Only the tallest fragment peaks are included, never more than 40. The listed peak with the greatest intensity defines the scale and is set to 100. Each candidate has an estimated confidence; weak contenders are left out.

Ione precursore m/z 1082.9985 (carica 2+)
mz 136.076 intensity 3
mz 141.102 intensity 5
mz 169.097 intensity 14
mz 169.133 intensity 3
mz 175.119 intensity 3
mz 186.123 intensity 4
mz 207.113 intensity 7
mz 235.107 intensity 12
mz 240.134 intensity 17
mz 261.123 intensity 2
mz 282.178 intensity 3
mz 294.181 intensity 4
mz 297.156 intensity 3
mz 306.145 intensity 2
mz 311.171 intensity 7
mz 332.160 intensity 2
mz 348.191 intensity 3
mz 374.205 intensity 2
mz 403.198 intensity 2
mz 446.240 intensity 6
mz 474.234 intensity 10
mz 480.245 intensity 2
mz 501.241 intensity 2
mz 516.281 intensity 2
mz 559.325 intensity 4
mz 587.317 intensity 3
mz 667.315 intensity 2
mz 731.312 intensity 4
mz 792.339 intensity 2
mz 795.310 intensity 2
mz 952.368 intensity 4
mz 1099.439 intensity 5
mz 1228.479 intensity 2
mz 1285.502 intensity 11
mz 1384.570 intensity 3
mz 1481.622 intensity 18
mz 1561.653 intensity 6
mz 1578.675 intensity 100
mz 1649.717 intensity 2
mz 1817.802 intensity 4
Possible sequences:
#1 AYLPAAPPVGEFC(cam)TNC(cam)NQR	firm
PTMs: carbamidomethylation on C13 and carbamidomethylation on C16 | Chemical formula: C93H141N27O29S2 | Calculated monoisotopic mass: 2163.9830 Da | Error: -0.3 ppm | Share of listed intensity explained: 82% | Measured neutral mass: 2163.982 Da | Residues the ladder does not order: A1-Y2, P4-A5, T14-Q18
Assignments: 175.119 [y1], 792.339 [y6], 952.368 [y7], 1099.439 [y8], 1228.479 [y9], 1285.502 [y10], 1384.570 [y11], 1481.622 [y12], 1578.675 [y13], 1649.717 [y14], 1817.802 [y16], 235.107 [b2], 348.191 [b3], 516.281 [b5], 587.317 [b6], 1561.653 [y13-NH3], 207.113 [a2], 559.325 [a6], 141.102 [internal-PA-CO], 169.097 [internal-PA], 240.134 [internal-PAA], 294.181 [internal-PPV], 374.205 [internal-YLP], 480.245 [internal-PPVGE], 136.076 [immonium Y]

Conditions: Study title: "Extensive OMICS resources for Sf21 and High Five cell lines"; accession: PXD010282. The study covers Spodoptera frugiperda and Trichoplusia ni. Conditions of this sample: strain: Sf21; material: cells; extract: tryptic peptides, high pH reversed-phase prefractionated; method: MaxQuant Andromeda peak list, HCD FTMS. Proteolysis was carried out with trypsin. The peak lists were processed by MaxQuant, which moves fragments of known charge to their 1+ m/z.